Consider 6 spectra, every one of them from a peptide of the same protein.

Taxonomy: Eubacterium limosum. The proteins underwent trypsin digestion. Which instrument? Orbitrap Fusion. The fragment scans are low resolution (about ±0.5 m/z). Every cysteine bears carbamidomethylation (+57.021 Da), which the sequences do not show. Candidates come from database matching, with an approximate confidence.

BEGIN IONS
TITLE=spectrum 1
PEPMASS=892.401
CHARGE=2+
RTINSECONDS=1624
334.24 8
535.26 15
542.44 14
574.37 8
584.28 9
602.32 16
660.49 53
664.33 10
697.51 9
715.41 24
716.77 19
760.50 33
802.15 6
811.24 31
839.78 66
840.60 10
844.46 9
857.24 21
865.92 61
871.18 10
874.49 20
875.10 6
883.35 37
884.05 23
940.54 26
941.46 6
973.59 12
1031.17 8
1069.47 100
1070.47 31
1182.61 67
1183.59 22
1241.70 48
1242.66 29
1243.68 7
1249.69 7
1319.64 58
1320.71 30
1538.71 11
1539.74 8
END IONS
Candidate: YTSIHIEEFECEAR
ID confidence: confident
Next best: n/a
What each peak is:
mz,ion
1069.47,y8
1182.61,y9
1319.64,y10
660.49,y10^2
883.35,prec-18^2
760.50,y12^2
1070.47,y8 M+1
811.24,y6 or y13^2
1320.71,y10 M+1
940.54,y7
715.41,b6
1183.59,y9 M+1
716.77,y11^2
602.32,b5
535.26,y4
973.59,b8
1538.71,b12
664.33,y5
844.46,b7
584.28,b5-18
697.51,b6-18
1539.74,b12 M+1
574.37,a5
334.24,b3-18
1249.69,b10
802.15,y13-18^2
941.46,y7 M+1

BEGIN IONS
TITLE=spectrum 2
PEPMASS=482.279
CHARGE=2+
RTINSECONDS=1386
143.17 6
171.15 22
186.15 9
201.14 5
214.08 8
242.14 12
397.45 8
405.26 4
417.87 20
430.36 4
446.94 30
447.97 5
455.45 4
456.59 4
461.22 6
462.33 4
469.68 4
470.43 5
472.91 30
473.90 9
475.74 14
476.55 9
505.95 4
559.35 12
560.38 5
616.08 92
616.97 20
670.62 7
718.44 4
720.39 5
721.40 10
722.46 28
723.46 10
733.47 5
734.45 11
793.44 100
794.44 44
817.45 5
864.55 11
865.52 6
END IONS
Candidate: VAAYEAIVK
ID confidence: confident
Next best: n/a
What each peak is:
mz,ion
793.44,y7
794.44,y7 M+1
722.46,y6
171.15,b2
559.35,y5
242.14,b3
864.55,y8
723.46,y6 M+1
214.08,a3
397.45,y7^2
143.17,a2
865.52,y8 M+1
817.45,b8
560.38,y5 M+1
405.26,b4
718.44,b7
430.36,y4

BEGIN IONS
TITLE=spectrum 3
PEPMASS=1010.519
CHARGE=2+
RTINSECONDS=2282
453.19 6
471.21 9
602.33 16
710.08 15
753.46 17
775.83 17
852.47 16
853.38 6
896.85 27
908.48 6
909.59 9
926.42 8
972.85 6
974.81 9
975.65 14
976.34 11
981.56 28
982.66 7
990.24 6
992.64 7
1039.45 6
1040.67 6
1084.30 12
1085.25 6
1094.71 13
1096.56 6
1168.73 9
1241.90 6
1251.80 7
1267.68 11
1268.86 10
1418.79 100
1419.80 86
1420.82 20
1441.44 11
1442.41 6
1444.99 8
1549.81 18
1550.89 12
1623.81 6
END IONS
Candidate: EVLEMPNLLEVQLDSYK
ID confidence: confident
Next best: n/a
What each peak is:
mz,ion
1418.79,y12
1419.80,y12 M+1
981.56,y8
896.85,y15^2
1549.81,y13
753.46,y6
775.83,y13^2
602.33,b5
852.47,y7
710.08,y12^2
1094.71,y9
1550.89,y13 M+1
1267.68,b11
1268.86,b11 M+1
471.21,b4
1168.73,b10
926.42,b8
982.66,y8 M+1
453.19,b4-18
1623.81,b14
853.38,y7 M+1
908.48,b8-18
1039.45,b9

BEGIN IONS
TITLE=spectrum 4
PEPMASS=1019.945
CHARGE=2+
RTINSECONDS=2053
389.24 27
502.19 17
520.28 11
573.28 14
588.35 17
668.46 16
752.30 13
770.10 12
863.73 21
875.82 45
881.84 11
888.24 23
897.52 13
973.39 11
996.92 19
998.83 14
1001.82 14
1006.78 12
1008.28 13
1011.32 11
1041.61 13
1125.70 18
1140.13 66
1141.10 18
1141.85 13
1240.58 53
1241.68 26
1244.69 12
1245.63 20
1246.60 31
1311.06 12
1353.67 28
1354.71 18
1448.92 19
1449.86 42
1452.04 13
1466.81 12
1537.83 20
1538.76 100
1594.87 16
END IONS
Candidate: EALMQILDDEEMTDEEK
ID confidence: confident
Next best: n/a
What each peak is:
mz,ion
1240.58,y10
1353.67,y11
1241.68,y10 M+1
863.73,y14^2
1354.71,y11 M+1
1125.70,y9
502.19,y4-18
668.46,b6-18
1594.87,y13
573.28,b5
752.30,y6
897.52,b8-17
1466.81,y12
1011.32,prec-18^2
520.28,y4

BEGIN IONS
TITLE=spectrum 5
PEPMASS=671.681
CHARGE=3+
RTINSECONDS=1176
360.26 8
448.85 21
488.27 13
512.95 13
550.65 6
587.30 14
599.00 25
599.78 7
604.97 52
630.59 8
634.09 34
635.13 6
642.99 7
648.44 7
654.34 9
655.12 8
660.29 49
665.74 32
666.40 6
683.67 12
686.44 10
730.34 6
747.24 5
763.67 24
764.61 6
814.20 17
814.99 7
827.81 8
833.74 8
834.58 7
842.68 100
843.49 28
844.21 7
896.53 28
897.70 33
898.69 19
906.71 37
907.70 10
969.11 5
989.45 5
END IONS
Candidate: SNQGTCVNQKPLVVQGQR
ID confidence: confident
Next best: n/a
What each peak is:
mz,ion
842.68,y15^2
604.97,y16^3
906.71,y16^2
634.09,y11^2
897.70,y16-18^2
665.74,prec-18^3
896.53,y8
599.00,b11-18^2 or y16-18^3
763.67,y13^2 or b14^2
448.85,y8^2
814.20,y14^2
587.30,y5
512.95,y9^2
488.27,y4 or b5
683.67,y12^2
686.44,y6
360.26,y3
730.34,b7-17
747.24,b7
989.45,b9

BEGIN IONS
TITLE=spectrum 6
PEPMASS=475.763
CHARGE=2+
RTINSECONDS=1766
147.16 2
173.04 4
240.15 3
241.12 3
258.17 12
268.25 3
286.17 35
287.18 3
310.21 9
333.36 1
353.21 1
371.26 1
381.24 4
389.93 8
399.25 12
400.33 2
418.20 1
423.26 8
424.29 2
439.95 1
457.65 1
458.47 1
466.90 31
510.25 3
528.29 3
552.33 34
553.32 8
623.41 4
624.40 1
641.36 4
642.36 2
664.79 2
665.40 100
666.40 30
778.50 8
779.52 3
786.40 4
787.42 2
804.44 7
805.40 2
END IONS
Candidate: DGLLEIYK
ID confidence: confident
Next best: n/a
What each peak is:
mz,ion
665.40,y5
286.17,b3
552.33,y4
466.90,prec-18^2
666.40,y5 M+1
258.17,a3
399.25,b4
310.21,y2
778.50,y6
553.32,y4 M+1
389.93,y6^2
423.26,y3
804.44,b7
173.04,b2
623.41,b6-18
786.40,b7-18
641.36,b6
381.24,b4-18
510.25,b5-18
528.29,b5
779.52,y6 M+1
147.16,y1
805.40,b7 M+1
400.33,b4 M+1
642.36,b6 M+1
424.29,y3 M+1
787.42,b7-18 M+1
624.40,b6-18 M+1

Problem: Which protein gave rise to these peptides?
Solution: DNA-directed RNA polymerase subunit beta (rpoB, A0AAC9W5P9).

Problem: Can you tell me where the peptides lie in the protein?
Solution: EVLEMPNLLEVQLDSYK (20-36), DGLLEIYK (233-240), EALMQILDDEEMTDEEK (372-388), SNQGTCVNQKPLVVQGQR (739-756), YTSIHIEEFECEAR (808-821), VAAYEAIVK (1129-1137).

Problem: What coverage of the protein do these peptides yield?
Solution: 83 of its 1227 residues (7%).